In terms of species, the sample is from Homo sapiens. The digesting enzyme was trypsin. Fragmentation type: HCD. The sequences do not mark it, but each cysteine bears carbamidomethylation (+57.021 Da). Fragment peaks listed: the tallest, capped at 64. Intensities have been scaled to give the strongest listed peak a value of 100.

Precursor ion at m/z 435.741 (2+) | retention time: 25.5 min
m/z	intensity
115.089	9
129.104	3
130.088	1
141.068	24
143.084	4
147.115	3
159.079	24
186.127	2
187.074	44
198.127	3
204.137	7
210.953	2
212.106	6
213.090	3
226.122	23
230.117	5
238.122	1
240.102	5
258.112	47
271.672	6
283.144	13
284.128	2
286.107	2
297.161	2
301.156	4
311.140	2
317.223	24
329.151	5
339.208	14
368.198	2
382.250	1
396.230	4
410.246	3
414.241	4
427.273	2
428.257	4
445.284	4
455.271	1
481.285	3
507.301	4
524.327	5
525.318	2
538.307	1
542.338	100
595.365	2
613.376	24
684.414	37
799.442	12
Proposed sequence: ADAAPQLGK
Probability correct: 99%
Modified residues: none
Theoretical neutral mass: 869.4607 Da
Matched intensity: 85%
From protein: m7GpppX diphosphatase (DCPS, Q96C86)
Location: 2-10
Taxon: Homo sapiens
Precursor neutral mass: 869.467 Da
Residues the ladder does not order: none
Peak assignments:
542.338	y(5)
258.112	b(3)
187.074	b(2)
684.414	y(7)
317.223	y(3)
159.079	a(2)
613.376	y(6)
226.122	int. PQ
339.208	int. PQL
799.442	y(8)
115.089	int. AA-CO
204.137	y(2)
271.672	y(5)^2+
230.117	a(3)
240.102	b(3)-H2O
329.151	b(4)
301.156	a(4)
396.230	int. PQLG
445.284	y(4)
428.257	y(4)-NH3
143.084	int. AA
129.104	y(1)-H2O
198.127	int. PQ-CO
410.246	int. APQL
147.115	y(1)
427.273	y(4)-H2O
311.140	b(4)-H2O
297.161	int. APQ
186.127	y(2)-H2O
368.198	int. AAPQ
130.088	y(1)-NH3